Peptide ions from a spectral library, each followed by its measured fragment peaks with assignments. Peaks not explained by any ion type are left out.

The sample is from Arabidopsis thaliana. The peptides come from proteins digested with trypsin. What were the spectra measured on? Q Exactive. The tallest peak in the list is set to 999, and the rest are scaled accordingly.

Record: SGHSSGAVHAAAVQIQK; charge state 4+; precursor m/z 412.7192
481.726, 999 b11^2
517.245, 841 b12^2
446.208, 780 b10^2
410.689, 543 b9^2
499.289, 379 y4-NH3
683.311, 249 b8
258.145, 224 y2-NH3
388.256, 160 y3
508.242, 109 b12-H2O^2
257.161, 107 y2-H2O
147.113, 96 y1
282.121, 87 b3
437.202, 79 b10-H2O^2
584.243, 78 b7
275.172, 74 y2
242.151, 72 int QI
566.783, 57 b13^2
472.723, 50 b11-H2O^2
401.684, 44 b9-H2O^2
655.319, 30 a8
214.155, 28 int QI-CO
351.178, 28 int HAAA
ID confidence: 99%